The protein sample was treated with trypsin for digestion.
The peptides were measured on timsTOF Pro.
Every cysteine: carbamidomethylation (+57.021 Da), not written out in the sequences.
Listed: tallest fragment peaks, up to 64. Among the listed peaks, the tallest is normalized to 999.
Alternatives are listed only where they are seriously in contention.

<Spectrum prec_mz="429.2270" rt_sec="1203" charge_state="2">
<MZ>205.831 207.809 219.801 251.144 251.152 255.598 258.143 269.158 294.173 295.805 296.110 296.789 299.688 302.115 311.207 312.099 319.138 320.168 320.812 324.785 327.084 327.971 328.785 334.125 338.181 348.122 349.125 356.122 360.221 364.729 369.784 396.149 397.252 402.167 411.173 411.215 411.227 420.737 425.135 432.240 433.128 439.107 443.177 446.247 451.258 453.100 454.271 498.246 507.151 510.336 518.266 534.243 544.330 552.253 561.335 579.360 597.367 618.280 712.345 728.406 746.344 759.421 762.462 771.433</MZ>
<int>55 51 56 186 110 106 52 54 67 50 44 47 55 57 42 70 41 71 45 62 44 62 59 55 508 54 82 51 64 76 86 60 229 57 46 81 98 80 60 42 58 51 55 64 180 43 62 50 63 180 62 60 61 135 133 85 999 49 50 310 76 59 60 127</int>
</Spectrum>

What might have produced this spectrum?
EMSLHLK
Confidence in the match: 0.98

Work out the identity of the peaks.
SLH-H2O internal = 320.168; SLH internal = 338.181; b3 = 348.122; y3 = 397.252; y4 = 510.336; y5-H2O = 579.360; y5 = 597.367; y6 = 728.406

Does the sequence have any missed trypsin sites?
There are none.

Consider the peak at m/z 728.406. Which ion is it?
m/z 728.406 is y6: the last 6 residues (MSLHLK), charge 1+.

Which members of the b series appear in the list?
b3.